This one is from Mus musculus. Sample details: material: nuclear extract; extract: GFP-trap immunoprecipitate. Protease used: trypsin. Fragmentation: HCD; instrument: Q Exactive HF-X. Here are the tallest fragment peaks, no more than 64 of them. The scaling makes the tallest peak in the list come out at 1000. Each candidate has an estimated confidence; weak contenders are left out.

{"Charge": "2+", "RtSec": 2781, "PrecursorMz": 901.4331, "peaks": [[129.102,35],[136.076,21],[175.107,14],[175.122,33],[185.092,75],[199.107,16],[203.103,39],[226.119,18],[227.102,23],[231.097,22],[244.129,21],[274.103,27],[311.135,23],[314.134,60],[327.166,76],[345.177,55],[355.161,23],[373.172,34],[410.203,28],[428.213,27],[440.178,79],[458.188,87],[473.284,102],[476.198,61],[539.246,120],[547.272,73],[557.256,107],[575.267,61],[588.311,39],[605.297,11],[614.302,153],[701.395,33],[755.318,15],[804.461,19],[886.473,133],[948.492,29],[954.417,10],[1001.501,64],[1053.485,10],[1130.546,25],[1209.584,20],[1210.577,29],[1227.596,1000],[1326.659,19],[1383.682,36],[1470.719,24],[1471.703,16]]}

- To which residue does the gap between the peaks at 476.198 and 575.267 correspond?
  The gap equals 99.069 and corresponds to valine (V), which has a residue mass of 99.068.

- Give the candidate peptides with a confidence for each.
  #1 TTESGVPEDGQLDAQVR	99%

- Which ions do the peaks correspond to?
  1227.596 [y11], 614.302 [y11^2], 886.473 [y8], 557.256 [b6-18], 473.284 [y4], 458.188 [b5-18], 185.092 [b2-18], 547.272 [a6], 1001.501 [y9], 476.198 [b5], 575.267 [b6], 314.134 [b3-18], 203.103 [b2], 588.311 [y5], 1383.682 [y13], 373.172 [internal-ESGV], 175.122 [y1], 701.395 [y6], 1210.577 [y11-17], 428.213 [internal-QLDA], 274.103 [internal-ESG], 1130.546 [y10], 1470.719 [y14], 227.102 [internal-PE], 231.097 [internal-TE], 244.129 [internal-SGV], 1209.584 [y11-18], 1326.659 [y12], 226.119 [internal-SGV-18], 199.107 [internal-PE-28], 175.107 [a2], 605.297 [y11-18^2]